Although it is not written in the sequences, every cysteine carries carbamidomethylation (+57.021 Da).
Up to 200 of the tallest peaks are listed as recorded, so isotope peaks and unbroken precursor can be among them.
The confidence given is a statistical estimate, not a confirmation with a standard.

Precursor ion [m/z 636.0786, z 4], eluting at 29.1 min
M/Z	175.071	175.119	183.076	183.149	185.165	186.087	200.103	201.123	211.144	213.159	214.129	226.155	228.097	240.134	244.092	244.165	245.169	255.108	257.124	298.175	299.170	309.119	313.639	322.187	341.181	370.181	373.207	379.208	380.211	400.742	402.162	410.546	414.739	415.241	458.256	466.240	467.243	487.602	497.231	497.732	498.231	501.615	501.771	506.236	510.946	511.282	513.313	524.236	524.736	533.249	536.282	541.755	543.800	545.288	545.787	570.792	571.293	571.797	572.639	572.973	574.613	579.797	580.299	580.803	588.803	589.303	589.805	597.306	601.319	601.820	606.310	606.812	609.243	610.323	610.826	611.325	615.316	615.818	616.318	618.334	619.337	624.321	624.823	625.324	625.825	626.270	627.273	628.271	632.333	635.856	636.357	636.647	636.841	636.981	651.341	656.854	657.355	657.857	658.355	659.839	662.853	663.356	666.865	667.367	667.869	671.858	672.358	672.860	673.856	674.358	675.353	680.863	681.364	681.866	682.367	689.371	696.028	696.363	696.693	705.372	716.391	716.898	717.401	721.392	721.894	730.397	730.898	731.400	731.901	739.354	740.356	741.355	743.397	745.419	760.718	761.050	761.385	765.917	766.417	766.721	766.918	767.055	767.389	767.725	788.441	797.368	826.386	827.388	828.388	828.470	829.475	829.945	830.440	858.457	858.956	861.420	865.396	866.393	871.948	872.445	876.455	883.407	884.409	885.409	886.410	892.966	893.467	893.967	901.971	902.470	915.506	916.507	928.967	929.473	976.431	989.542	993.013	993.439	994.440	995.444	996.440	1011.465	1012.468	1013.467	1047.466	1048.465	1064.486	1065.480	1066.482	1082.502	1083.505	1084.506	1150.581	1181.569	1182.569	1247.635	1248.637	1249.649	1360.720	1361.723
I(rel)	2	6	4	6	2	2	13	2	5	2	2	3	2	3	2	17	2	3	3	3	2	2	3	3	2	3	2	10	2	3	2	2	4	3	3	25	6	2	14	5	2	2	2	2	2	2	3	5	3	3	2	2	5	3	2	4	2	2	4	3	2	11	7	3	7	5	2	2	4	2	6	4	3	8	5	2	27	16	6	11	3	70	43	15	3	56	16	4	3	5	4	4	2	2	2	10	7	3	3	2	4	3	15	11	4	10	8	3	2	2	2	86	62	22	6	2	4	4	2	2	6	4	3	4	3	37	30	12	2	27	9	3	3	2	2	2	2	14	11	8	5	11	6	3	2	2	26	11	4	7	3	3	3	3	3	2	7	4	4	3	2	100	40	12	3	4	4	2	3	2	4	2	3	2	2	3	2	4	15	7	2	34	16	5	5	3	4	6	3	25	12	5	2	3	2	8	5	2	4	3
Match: GRKFEPLSSSSALVAQGSLCSGFR
ID confidence: 0.99
Calculated monoisotopic mass: 2540.2806 Da; Precursor error: +1.9 ppm; Share of listed intensity explained: 80%; Protein: CWF19-like protein 2 (CWF19L2, Q2TBE0); Residues the ladder does not order: G1-R2, K3-E5, P6-L7
Peak assignments:
175.119 → y1
322.187 → y2
379.208 → y3
466.240 → y4
626.270 → y5
313.639 → y5(2+)
739.354 → y6
370.181 → y6(2+)
826.386 → y7
883.407 → y8
1011.465 → y9
506.236 → y9(2+)
1082.502 → y10
541.755 → y10(2+)
1181.569 → y11
214.129 → b2
618.334 → b5
828.470 → b7
414.739 → b7(2+)
915.506 → b8
458.256 → b8(2+)
501.771 → b9(2+)
545.288 → b10(2+)
588.803 → b11(2+)
1247.635 → b12
624.321 → b12(2+)
1360.720 → b13
680.863 → b13(2+)
730.397 → b14(2+)
765.917 → b15(2+)
510.946 → b15(3+)
829.945 → b16(2+)
858.457 → b17(2+)
572.639 → b17(3+)
901.971 → b18(2+)
609.243 → y5-17
865.396 → y8-18
994.440 → y9-17
497.231 → y9-18(2+)
1064.486 → y10-18
1065.480 → y10-17
536.282 → b10-18(2+)
579.797 → b11-18(2+)
615.316 → b12-18(2+)
671.858 → b13-18(2+)
721.392 → b14-18(2+)
892.966 → b18-18(2+)
175.071 → int(SS)
183.149 → int(PL-28)
185.165 → int(LV-28)
186.087 → int(QG)
200.103 → int(AQ)
201.123 → int(LS)
211.144 → int(PL)
213.159 → int(LV)
257.124 → int(AQG)
298.175 → int(PLS)
299.170 → int(VAQ)
380.211 → y3 iso1
415.241 → b7(2+) iso1
467.243 → y4 iso1
497.732 → y9-18(2+) iso1
498.231 → y9-18(2+) iso2
511.282 → b15(3+) iso1
545.787 → b10(2+) iso1
572.973 → b17(3+) iso1
580.299 → b11-18(2+) iso1
580.803 → b11-18(2+) iso2
589.303 → b11(2+) iso1
589.805 → b11(2+) iso2
615.818 → b12-18(2+) iso1
616.318 → b12-18(2+) iso2
619.337 → b5 iso1
624.823 → b12(2+) iso1
625.324 → b12(2+) iso2
625.825 → b12(2+) iso3
627.273 → y5 iso1
628.271 → y5 iso2
672.358 → b13-18(2+) iso1
672.860 → b13-18(2+) iso2
681.364 → b13(2+) iso1
681.866 → b13(2+) iso2
682.367 → b13(2+) iso3
721.894 → b14-18(2+) iso1
730.898 → b14(2+) iso1
731.400 → b14(2+) iso2
731.901 → b14(2+) iso3
740.356 → y6 iso1
741.355 → y6 iso2
766.417 → b15(2+) iso1
766.918 → b15(2+) iso2
827.388 → y7 iso1
828.388 → y7 iso2
829.475 → b7 iso1
830.440 → b16(2+) iso1
858.956 → b17(2+) iso1
866.393 → y8-18 iso1
884.409 → y8 iso1
885.409 → y8 iso2
886.410 → y8 iso3
893.467 → b18-18(2+) iso1
893.967 → b18-18(2+) iso2
902.470 → b18(2+) iso1
916.507 → b8 iso1
995.444 → y9-17 iso1
996.440 → y9-17 iso2
1012.468 → y9 iso1
1013.467 → y9 iso2
1066.482 → y10-17 iso1
1083.505 → y10 iso1
1084.506 → y10 iso2
1182.569 → y11 iso1
1248.637 → b12 iso1
1249.649 → b12 iso2
1361.723 → b13 iso1

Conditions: The sample material stems from Homo sapiens. Conditions of this sample: strain: HEK293T; material: cells. The digestion used trypsin. The spectra were recorded with HCD fragmentation.